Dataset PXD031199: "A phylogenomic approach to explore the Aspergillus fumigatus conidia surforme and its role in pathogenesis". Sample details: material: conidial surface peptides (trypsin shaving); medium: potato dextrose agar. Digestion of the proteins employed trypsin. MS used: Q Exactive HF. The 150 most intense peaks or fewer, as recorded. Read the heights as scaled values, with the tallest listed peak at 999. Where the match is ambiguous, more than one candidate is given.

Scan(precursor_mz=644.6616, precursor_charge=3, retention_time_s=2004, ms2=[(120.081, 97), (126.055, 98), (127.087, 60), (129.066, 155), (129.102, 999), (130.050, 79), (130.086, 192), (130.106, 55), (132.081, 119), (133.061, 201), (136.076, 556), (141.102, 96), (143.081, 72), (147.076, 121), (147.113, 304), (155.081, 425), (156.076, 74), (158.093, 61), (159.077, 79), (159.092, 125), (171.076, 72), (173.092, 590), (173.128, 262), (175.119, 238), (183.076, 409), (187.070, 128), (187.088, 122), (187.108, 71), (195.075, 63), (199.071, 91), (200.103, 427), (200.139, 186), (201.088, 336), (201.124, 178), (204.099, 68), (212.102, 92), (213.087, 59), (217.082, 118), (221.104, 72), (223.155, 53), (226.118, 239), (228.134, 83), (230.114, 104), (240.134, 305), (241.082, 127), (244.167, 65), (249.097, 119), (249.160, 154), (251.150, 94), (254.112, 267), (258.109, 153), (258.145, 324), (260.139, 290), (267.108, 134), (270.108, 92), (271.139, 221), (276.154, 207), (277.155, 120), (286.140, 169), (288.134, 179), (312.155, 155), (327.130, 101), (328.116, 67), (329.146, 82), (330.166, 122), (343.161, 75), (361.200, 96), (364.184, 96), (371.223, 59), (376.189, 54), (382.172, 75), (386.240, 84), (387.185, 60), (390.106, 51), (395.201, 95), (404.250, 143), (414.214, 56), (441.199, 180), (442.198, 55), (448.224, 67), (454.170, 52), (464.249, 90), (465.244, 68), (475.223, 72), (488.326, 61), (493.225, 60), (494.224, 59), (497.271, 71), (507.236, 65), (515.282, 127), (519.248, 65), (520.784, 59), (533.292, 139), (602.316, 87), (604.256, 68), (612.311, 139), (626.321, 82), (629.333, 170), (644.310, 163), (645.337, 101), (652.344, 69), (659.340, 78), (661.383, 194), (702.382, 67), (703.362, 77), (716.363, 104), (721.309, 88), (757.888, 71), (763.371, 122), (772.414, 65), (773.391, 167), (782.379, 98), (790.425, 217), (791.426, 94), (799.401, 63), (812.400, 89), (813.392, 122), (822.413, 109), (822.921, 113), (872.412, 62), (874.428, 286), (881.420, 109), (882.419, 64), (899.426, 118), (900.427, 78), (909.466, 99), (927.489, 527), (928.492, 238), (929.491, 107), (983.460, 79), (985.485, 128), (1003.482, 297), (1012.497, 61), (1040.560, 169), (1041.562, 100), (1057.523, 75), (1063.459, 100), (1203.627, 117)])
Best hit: EAAQESLYIHEKEKEK
Estimated confidence: very high
Mods: none
Molecular formula: C84H134N22O30
Mass error: -0.3 ppm
Share of listed intensity explained: 43%
Bonds covered: 11 of 15
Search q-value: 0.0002
Residues whose order the peaks leave open: E1-A2, A3-E5, S6-L7
Fragment annotation: 129.102 y1-18, 130.086 y1-17, 130.106 y1-18 iso1, 136.076 immonium Y, 147.113 y1, 173.092 a2, 183.076 b2-18, 201.088 b2, 254.112 b3-18, 258.145 y2-18, 271.139 internal AAQ, 276.154 y2, 312.155 internal ESL-18, 329.146 internal AQE, 330.166 internal ESL, 364.184 internal SLY, 382.172 b4-18, 386.240 y3-18, 387.185 internal EKE, 395.201 internal HEK, 404.250 y3, 414.214 internal YIH, 464.249 y7^2, 493.225 internal ESLY, 515.282 y4-18, 520.784 y8^2, 533.292 y4, 602.316 y9^2, 661.383 y5, 702.382 y11^2, 757.888 y12-18^2, 772.414 y6-18, 773.391 y6-17, 790.425 y6, 791.426 y6 iso1, 822.413 y13-17^2, 822.921 y13-17^2 iso1, 909.466 y7-18, 927.489 y7, 928.492 y7 iso1, 929.491 y7 iso2, 1040.560 y8, 1041.562 y8 iso1, 1203.627 y9